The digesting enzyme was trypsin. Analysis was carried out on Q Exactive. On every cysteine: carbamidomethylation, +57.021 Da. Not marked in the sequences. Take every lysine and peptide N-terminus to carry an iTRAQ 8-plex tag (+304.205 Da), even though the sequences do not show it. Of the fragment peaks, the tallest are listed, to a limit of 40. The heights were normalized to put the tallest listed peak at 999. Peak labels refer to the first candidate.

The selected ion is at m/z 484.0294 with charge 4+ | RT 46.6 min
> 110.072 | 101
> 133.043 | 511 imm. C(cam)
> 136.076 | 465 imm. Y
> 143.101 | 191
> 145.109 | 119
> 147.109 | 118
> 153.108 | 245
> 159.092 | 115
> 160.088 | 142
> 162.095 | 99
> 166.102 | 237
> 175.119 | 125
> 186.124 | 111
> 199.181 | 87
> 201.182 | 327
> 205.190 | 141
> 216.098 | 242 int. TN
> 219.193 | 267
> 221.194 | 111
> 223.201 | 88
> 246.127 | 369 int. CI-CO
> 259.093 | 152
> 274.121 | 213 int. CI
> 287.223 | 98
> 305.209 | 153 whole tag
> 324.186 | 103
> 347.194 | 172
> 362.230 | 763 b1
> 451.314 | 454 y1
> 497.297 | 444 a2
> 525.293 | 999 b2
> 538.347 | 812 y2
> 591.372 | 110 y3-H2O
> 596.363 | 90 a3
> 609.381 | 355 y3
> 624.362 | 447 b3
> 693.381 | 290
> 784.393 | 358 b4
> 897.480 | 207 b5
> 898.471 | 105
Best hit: GYVCIITNVASK
Certainty: 99%
PTMs: only the fixed ones; Mass error: -4.1 ppm; Intensity explained: 66%; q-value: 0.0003; From protein: Glutathione peroxidase (A0A1X8VCI6); Organism: Ctenopharyngodon idella